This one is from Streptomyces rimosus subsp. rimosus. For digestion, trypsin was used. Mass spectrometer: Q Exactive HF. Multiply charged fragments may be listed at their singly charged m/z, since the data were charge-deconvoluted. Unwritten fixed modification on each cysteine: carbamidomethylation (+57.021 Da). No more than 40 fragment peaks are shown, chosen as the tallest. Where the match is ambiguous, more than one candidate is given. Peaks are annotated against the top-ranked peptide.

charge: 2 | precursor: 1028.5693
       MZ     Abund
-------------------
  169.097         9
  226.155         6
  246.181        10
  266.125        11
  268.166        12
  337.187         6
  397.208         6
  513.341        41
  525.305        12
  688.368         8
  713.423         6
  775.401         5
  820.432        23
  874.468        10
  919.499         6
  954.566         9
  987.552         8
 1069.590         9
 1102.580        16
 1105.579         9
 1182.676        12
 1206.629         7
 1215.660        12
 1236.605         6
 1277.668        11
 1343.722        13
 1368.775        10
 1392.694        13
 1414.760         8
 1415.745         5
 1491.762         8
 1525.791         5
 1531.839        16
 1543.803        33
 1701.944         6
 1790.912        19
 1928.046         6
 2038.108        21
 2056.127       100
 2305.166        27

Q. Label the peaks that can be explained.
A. y_2 at 246.181, y_5 at 513.341, y_7 at 713.423, y_9 at 954.566, y_10 at 1069.590, y_11 at 1182.676, y_13 at 1368.775, y_14 at 1531.839, y_16 at 1701.944, y_18 at 1928.046, b_2 at 226.155, b_5 at 525.305, b_6 at 688.368, b_7 at 775.401, b_8 at 874.468, b_9 at 987.552, b_10 at 1102.580, b_11 at 1215.660, b_12 at 1343.722, b_13 at 1414.760, b_14 at 1543.803, b_3-H2O at 337.187, b_14-H2O at 1525.791, prec at 2056.127, int PA at 169.097, int PAV at 268.166, int PEGI at 397.208

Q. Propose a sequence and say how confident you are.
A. KPEGIYSVIDLQAEPAVVK
Confidence: confident, 99%